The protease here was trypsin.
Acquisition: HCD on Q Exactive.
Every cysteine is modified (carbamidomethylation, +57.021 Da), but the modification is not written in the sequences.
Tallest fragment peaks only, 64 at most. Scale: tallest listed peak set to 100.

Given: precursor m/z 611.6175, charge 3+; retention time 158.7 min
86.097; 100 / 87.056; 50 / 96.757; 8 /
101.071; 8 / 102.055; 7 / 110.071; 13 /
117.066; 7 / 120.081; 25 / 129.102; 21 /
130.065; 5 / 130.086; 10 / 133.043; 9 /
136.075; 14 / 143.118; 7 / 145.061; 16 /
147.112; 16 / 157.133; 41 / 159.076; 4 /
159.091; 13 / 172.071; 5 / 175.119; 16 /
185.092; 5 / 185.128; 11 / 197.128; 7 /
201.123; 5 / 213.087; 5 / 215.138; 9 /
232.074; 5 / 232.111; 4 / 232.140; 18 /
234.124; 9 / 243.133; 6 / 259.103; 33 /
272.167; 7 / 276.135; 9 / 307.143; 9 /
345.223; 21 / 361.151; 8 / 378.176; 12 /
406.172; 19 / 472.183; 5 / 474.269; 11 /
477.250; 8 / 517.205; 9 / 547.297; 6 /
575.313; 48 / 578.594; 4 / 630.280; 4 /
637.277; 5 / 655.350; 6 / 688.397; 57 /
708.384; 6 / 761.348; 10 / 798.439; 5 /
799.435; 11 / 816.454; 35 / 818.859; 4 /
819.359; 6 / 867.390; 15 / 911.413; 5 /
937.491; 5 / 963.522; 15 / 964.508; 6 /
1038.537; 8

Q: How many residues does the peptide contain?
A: It contains 15 residues.

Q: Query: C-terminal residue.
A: That is lysine (K).

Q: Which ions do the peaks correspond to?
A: y1 at 147.112, y2 at 307.143, y4 at 477.250, y5 at 637.277, y12^2+ at 761.348, y13^2+ at 818.859, y14^2+ at 867.390, y14^3+ at 578.594, b2 at 197.128, y1-H2O at 129.102, y1-NH3 at 130.086, imm. L/I at 86.097, imm. N at 87.056, imm. E at 102.055, imm. C(cam) at 133.043, imm. W at 159.091, y13^2+ M+1 at 819.359

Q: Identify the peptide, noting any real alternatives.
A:
1. VPDNRELGEWCGLCK - 99%
Probable second peptide in the scan: SGNFQITELGR, 2+, precursor 611.32. Ions: b2 at 145.061, y1 at 175.119, y2 at 232.140, b3 at 259.103, y3 at 345.223, b4 at 406.172, y4 at 474.269, y5 at 575.313, y6 at 688.397, y7 at 816.454, y8 at 963.522